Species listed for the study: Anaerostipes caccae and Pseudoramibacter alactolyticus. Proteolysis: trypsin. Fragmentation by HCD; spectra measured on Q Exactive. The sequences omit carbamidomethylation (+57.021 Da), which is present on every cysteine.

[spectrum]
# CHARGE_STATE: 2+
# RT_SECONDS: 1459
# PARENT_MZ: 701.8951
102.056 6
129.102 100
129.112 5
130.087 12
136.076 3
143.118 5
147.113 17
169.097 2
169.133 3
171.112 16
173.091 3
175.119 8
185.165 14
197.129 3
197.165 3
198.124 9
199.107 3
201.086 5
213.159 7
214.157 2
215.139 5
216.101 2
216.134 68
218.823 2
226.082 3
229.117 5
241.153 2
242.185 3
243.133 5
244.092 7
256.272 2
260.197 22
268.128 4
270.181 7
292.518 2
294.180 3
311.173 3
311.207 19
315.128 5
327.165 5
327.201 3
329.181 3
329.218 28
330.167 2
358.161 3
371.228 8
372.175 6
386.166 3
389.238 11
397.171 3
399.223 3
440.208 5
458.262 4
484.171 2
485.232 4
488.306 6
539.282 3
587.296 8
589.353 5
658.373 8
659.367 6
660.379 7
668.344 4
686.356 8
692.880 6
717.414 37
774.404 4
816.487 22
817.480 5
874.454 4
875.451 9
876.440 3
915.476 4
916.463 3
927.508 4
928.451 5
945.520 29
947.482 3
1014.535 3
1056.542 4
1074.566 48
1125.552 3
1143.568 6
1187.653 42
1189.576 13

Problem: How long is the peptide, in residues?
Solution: Peptide length = 13 residues.

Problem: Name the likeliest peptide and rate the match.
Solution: SKIEEVGATVELK, 0.99

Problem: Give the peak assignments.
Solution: imm E = 102.056 | y1-H2O = 129.102 | y1-NH3 = 130.087 | y1 = 147.113 | internal AT = 173.091 | b2-H2O = 198.124 | b2-NH3 = 199.107 | internal IE-CO = 215.139 | b2 = 216.134 | internal EV = 229.117 | y2-H2O = 242.185 | internal IE = 243.133 | y2 = 260.197 | b3-H2O = 311.207 | internal VGAT = 329.181 | b3 = 329.218 | internal TVE = 330.167 | internal EEV = 358.161 | y3-H2O = 371.228 | internal IEE = 372.175 | y3 = 389.238 | b4 = 458.262 | y4 = 488.306 | b5 = 587.296 | y5 = 589.353 | y12++ = 658.373 | precursor-H2O++ = 692.880 | y7 = 717.414 | y8 = 816.487 | b9 = 915.476 | y9-H2O = 927.508 | y9 = 945.520 | b10 = 1014.535 | y10-H2O = 1056.542 | y10 = 1074.566 | y11 = 1187.653

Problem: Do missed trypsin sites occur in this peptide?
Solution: The peptide has 1, after K2.